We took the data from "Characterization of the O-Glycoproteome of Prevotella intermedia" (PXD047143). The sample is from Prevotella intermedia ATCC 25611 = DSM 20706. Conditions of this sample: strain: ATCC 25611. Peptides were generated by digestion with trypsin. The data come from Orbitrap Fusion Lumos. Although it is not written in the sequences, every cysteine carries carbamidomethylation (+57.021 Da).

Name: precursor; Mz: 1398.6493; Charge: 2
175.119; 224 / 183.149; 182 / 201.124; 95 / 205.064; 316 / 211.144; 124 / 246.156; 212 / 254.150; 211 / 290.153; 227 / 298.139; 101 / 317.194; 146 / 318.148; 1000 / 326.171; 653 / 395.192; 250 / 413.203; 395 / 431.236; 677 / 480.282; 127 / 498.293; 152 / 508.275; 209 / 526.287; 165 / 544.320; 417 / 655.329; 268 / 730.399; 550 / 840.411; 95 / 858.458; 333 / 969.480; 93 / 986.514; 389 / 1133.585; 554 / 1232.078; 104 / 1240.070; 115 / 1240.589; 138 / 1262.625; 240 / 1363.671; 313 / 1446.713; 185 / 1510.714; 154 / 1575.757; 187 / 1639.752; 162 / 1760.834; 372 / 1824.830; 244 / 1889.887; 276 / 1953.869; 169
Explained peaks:
175.119 y(1)
246.156 y(2)
317.194 y(3)
431.236 y(4)
544.320 y(5)
730.399 y(6)
858.458 y(7)
986.514 y(8)
1133.585 y(9)
1262.625 y(10)
1363.671 y(11)
1510.714 y(12)
1639.752 y(13)
1824.830 y(15)
1953.869 y(16)
1240.070 y(21)(2+)
205.064 b(2)
318.148 b(3)
969.480 y(8)-NH3
1446.713 y(12)-CH4SO
1575.757 y(13)-CH4SO
1760.834 y(15)-CH4SO
1889.887 y(16)-CH4SO
254.150 b(3)-CH4SO
290.153 a(3)
183.149 internal IP-CO
201.124 internal SI
211.144 internal IP
326.171 internal PLD
413.203 internal PLDS
526.287 internal PLDSI
655.329 internal PLDSIE
Best candidate: M(ox)GIPLDSIEGQEM(ox)TEFQQWINAAR
Match probability: 0.99
Next best: none found
Molecular formula: C120H186N32O41S2
Theoretical neutral mass: 2795.2895 Da
Precursor error: -1.9 ppm
Intensity explained: 89%
Bond coverage: 17 of 23
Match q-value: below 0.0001
Residues whose order the peaks leave open: M1-G2, P4-I8, G10-Q11